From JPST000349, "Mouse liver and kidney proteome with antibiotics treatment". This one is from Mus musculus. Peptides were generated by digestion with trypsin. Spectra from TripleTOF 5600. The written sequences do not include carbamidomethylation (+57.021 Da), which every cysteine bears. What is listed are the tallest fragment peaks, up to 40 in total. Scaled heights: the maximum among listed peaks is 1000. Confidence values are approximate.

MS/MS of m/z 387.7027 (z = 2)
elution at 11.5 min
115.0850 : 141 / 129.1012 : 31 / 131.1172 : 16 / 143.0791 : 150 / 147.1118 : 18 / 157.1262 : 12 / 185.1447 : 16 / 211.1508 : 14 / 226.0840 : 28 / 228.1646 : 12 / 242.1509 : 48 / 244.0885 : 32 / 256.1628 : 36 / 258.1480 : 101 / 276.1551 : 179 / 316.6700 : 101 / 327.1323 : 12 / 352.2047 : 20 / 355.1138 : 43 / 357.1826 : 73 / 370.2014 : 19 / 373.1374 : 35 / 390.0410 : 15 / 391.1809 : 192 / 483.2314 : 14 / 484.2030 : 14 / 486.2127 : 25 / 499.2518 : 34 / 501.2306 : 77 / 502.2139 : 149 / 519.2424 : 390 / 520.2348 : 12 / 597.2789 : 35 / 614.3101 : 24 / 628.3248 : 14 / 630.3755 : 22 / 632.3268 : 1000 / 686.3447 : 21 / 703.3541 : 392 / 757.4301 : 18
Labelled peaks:
* 115.09 = a2+
* 129.10 = y1-H2O+
* 143.08 = b2+
* 147.11 = y1+
* 242.15 = internal-LQ
* 256.16 = b3+
* 258.15 = y2-H2O+
* 276.16 = y2+
* 316.67 = y5++
* 373.14 = internal-QDE
* 391.18 = y3+
* 499.25 = b5+
* 501.23 = y4-H2O+
* 502.21 = y4-NH3+
* 519.24 = y4+
* 614.31 = y5-H2O+
* 632.33 = y5+
* 686.34 = y6-NH3+
* 703.35 = y6+
Candidates: {"AALQDEK": "almost certain, 99%"}
PTMs: none; Calculated mass: 773.3919 Da; Precursor error: -1.4 ppm; Intensity explained: 87%; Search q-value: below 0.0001; Species: Mus musculus